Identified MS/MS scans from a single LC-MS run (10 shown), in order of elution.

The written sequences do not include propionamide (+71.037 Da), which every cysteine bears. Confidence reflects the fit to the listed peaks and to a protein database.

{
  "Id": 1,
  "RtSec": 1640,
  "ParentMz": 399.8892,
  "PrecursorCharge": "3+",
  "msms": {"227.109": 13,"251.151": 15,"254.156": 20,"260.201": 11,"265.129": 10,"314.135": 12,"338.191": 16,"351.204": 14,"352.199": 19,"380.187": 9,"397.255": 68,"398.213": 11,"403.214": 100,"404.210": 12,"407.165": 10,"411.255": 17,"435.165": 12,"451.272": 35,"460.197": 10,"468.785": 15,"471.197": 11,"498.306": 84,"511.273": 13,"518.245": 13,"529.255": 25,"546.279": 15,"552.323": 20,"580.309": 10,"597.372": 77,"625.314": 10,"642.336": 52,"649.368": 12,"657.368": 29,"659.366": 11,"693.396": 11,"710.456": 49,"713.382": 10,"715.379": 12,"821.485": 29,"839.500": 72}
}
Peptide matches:
  SSSPELVTHLK (prob. 99%)
Monoisotopic mass: 1196.6401 Da | Explained intensity: 47% | Measured neutral mass: 1196.646 Da
Assignments: y2 260.201, y3 397.255, y4 498.306, y5 597.372, y6 710.456, y7 839.500, y8 2+ 468.785, y7-H2O 821.485, y7-H2O 2+ 411.255, internal-HL 251.151, internal-SPE 314.135, internal-THL 352.199

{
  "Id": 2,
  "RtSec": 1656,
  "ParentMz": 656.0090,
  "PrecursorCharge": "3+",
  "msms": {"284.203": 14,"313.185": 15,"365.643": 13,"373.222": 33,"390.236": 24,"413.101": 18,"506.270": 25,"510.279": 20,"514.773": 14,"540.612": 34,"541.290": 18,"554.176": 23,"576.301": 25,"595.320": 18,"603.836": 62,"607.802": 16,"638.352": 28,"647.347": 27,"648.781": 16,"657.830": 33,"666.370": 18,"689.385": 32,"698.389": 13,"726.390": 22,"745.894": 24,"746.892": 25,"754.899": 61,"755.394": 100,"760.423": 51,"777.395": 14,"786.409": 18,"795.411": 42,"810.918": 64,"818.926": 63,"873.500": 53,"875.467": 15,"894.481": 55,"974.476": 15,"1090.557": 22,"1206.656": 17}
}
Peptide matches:
  TDLQGSASPSKVEGVHTPR (prob. 99%)
Monoisotopic mass: 1964.9916 Da | Explained intensity: 53% | Measured neutral mass: 1965.005 Da
Assignments: y3 373.222, y4 510.279, y6 666.370, y7 795.411, y8 894.481, y11 1206.656, y11 2+ 603.836, y12 2+ 647.347, y14 2+ 726.390, y15 2+ 754.899, y16 2+ 818.926, y17 2+ 875.467, y7-H2O 777.395, y11-NH3 2+ 595.320, y12-H2O 2+ 638.352, y15-H2O 2+ 745.894, internal-PSK 313.185, y15 2+ isotope 755.394

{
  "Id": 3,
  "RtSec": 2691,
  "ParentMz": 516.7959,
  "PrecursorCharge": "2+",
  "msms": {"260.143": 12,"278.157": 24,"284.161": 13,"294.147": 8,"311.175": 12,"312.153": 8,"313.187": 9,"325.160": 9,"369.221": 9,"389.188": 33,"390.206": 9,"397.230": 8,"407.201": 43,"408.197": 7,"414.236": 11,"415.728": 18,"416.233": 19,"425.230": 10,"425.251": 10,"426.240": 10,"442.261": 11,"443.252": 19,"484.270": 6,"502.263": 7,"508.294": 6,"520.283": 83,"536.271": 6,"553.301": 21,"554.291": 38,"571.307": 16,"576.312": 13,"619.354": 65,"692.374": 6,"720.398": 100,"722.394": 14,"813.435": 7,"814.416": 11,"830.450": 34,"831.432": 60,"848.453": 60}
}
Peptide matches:
  ALQTVIEMK (prob. 99%)
Monoisotopic mass: 1031.5685 Da | Explained intensity: 67% | Measured neutral mass: 1031.577 Da
Assignments: y2 278.157, y3 407.201, y4 520.283, y5 619.354, y6 720.398, y7 848.453, b3 313.187, b4 414.236, y2-H2O 260.143, y3-H2O 389.188, y4-H2O 502.263, y7-H2O 830.450, y7-NH3 831.432, y7-H2O 2+ 415.728, internal-TVIE 443.252

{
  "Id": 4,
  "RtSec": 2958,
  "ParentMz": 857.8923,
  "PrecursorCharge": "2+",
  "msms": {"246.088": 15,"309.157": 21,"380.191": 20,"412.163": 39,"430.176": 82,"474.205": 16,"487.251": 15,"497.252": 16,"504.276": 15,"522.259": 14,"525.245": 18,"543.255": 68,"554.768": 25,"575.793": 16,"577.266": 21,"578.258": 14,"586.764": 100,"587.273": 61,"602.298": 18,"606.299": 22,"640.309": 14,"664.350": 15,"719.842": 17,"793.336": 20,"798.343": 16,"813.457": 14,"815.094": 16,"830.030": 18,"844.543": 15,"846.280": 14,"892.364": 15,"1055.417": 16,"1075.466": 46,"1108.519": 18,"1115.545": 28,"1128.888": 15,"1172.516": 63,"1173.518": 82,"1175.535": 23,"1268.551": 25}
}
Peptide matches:
  EWNLPPNAPACM[+15.9949]ER (prob. 90%)
Monoisotopic mass: 1713.7603 Da | Explained intensity: 57% | Measured neutral mass: 1713.770 Da
Assignments: y6 793.336, y9 1075.466, y10 1172.516, y10 2+ 586.764, b3 430.176, b4 543.255, b5 640.309, y10-CH4SO 1108.519, y10-CH4SO 2+ 554.768, y10-NH3 2+ 578.258, b3-H2O 412.163, b4-H2O 525.245, internal-PPN 309.157, internal-PPNA 380.191, y10 isotope 1173.518

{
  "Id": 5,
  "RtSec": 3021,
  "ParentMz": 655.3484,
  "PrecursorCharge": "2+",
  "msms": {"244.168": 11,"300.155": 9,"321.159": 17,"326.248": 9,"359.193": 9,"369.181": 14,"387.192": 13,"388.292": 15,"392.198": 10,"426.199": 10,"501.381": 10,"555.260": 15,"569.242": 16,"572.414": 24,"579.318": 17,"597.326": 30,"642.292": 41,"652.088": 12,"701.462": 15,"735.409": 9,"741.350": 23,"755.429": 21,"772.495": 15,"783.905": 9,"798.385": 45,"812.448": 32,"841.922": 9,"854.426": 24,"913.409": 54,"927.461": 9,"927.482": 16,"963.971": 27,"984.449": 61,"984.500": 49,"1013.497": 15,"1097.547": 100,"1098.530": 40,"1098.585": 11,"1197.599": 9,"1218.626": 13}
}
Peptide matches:
  LVLADGVSYACK (prob. 99%)
Monoisotopic mass: 1308.6748 Da | Explained intensity: 46% | Measured neutral mass: 1308.682 Da
Assignments: y2 321.159, y3 392.198, y4 555.260, y5 642.292, y6 741.350, y7 798.385, y8 913.409, y9 984.449, y10 1097.547, b3 326.248, b8 755.429, internal-LAD 300.155

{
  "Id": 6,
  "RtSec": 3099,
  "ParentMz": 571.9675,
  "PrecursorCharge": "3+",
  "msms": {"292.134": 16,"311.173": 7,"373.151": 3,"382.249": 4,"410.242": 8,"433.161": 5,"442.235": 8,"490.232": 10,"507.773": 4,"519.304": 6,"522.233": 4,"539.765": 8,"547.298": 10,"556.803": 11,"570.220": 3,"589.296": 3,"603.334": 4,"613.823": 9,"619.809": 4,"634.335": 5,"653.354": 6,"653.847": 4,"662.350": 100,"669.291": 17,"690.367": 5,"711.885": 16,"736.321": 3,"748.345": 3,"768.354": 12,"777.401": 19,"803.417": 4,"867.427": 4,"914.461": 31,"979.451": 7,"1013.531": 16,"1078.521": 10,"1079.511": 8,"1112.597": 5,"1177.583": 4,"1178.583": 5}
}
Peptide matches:
  SGFVPNVVHSSEEVVK (prob. 99%)
Monoisotopic mass: 1712.8733 Da | Explained intensity: 61% | Measured neutral mass: 1712.881 Da
Assignments: y5 603.334, y6 690.367, y7 777.401, y8 914.461, y9 1013.531, y10 1112.597, y10 2+ 556.803, y11 2+ 613.823, y12 2+ 662.350, y13 2+ 711.885, internal-VPN 311.173, internal-VPNV 410.242, internal-SSEE 433.161, internal-PNVVH 547.298, internal-PNVVHS 634.335

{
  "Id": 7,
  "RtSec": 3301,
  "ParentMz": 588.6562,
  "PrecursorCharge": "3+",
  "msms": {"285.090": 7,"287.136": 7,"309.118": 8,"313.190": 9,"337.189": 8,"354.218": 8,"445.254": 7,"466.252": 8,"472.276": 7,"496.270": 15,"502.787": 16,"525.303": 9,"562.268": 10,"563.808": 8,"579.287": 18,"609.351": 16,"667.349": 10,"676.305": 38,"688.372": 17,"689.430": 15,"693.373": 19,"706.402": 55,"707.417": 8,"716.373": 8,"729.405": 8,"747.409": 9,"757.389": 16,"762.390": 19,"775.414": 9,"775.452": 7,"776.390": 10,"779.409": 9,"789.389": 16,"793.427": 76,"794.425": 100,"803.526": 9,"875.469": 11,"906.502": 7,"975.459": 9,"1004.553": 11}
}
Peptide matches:
  SPQVLYSPVSPLSPHR (prob. 90%)
Monoisotopic mass: 1762.9366 Da | Explained intensity: 37% | Measured neutral mass: 1762.947 Da
Assignments: y4 496.270, y5 609.351, y6 706.402, y7 793.427, b5 525.303, b6 688.372, b7 775.414, y7-NH3 776.390, y8-NH3 875.469, b7-H2O 757.389, a7 747.409

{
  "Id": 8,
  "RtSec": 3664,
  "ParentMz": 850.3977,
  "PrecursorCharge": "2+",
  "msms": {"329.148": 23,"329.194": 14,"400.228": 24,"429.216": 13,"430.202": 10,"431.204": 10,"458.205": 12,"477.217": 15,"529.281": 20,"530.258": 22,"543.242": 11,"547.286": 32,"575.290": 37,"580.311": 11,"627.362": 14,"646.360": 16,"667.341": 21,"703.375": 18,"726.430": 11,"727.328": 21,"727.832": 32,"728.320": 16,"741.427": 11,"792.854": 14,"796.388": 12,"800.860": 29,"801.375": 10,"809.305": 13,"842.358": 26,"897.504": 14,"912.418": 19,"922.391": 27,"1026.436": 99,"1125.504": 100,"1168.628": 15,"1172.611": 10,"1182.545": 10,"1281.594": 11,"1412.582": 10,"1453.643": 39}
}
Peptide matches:
  VFDGGVVDDESYEIR (prob. 99%)
Monoisotopic mass: 1698.7737 Da | Explained intensity: 48% | Measured neutral mass: 1698.781 Da
Assignments: y4 580.311, y5 667.341, y6 796.388, y8 1026.436, y9 1125.504, y11 1281.594, y13 1453.643, y13 2+ 727.328, y14 2+ 800.860, b13 1412.582, b5-H2O 458.205, internal-DGGV 329.148, y13 2+ isotope 727.832
Probable co-eluting peptide: SYVSSGEMMVGGLAPGR (2+), giving y3 329.194, y4 400.228, y7 627.362, y8 726.430

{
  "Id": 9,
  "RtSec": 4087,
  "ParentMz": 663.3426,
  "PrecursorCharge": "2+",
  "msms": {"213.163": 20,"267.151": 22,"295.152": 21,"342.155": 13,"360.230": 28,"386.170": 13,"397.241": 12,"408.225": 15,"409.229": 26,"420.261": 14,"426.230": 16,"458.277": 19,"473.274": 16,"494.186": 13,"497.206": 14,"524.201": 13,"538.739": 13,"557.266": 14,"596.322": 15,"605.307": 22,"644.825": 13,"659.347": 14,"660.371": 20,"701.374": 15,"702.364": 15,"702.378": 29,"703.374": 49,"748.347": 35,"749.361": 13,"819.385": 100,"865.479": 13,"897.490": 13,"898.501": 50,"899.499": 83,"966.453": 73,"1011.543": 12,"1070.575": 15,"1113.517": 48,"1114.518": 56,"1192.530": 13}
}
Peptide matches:
  LVFFAEDVGSNK (prob. 90%)
Monoisotopic mass: 1324.6663 Da | Explained intensity: 37% | Measured neutral mass: 1324.671 Da
Assignments: y7 748.347, y8 819.385, y9 966.453, y10 1113.517, y10 2+ 557.266, b2 213.163, b3 360.230, y10 isotope 1114.518

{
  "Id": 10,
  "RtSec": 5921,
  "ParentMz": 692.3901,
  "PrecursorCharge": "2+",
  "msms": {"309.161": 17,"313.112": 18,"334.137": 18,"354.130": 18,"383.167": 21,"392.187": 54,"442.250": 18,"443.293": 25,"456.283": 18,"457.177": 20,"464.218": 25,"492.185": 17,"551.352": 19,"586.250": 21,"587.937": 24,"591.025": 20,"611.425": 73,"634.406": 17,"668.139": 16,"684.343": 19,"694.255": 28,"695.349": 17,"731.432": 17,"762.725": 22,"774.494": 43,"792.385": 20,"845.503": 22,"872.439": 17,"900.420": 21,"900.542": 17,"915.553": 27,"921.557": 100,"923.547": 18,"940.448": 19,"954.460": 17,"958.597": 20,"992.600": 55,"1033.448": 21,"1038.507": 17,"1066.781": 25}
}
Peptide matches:
  DLYAFYPLLIR (prob. 90%)
Monoisotopic mass: 1382.7598 Da | Explained intensity: 32% | Measured neutral mass: 1382.766 Da
Assignments: y5 611.425, y6 774.494, y7 921.557, y8 992.600, b3 392.187

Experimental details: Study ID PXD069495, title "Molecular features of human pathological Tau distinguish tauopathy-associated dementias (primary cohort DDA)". Sample organism: Homo sapiens. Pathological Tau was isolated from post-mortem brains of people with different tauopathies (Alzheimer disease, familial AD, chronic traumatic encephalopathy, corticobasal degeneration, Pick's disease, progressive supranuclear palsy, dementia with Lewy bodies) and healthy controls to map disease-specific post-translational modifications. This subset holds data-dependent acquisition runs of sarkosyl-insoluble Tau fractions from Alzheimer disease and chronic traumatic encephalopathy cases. Experimental condition: material: cerebral cortex; clinical group: Alzheimer disease; extract: sarkosyl-insoluble fraction. Protease for the digest: trypsin. These spectra were measured on timsTOF Pro.